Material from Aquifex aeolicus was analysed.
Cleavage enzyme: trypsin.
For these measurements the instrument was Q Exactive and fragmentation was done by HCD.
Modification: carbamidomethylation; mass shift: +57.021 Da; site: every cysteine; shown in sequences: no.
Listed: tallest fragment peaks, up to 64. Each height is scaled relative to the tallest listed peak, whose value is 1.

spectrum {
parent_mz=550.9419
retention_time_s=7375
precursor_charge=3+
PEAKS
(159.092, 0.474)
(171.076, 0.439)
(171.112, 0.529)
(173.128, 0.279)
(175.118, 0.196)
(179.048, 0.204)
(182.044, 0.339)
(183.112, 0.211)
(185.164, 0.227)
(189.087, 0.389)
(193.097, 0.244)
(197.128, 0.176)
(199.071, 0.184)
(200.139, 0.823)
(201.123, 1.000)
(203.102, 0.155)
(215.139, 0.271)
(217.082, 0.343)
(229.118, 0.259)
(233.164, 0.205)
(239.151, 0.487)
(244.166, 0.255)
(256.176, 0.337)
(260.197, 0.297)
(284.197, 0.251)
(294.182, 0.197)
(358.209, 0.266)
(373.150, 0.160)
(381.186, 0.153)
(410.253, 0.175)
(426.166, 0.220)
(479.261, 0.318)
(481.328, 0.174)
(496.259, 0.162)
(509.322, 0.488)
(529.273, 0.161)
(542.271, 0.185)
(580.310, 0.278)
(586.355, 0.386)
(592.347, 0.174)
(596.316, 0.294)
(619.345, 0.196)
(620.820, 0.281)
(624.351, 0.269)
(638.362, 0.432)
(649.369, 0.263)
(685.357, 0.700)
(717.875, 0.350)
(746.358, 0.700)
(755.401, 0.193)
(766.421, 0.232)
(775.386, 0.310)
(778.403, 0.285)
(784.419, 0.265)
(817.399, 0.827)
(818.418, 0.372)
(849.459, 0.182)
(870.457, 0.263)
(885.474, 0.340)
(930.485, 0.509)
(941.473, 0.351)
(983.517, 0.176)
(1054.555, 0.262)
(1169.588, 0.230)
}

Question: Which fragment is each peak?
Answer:
189.09 a2+
717.88 y13++
217.08 b2+
479.26 y4+
775.39 y14++
596.32 y10++
1054.56 y9+
294.18 y2+
755.40 y6+
199.07 b2-H2O+
983.52 y8+
592.35 y5+

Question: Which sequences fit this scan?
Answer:
1. TDSGVHALDYIANFK [0.99]
Likely also present: VRPGVEQTVYDFIK, 3+, precursor 550.97. Ions: b2+ 256.18, y2+ 260.20, b4+ 410.25, b5+ 509.32, b6+ 638.36, y5+ 685.36, b7+ 766.42, y6+ 784.42, y7+ 885.47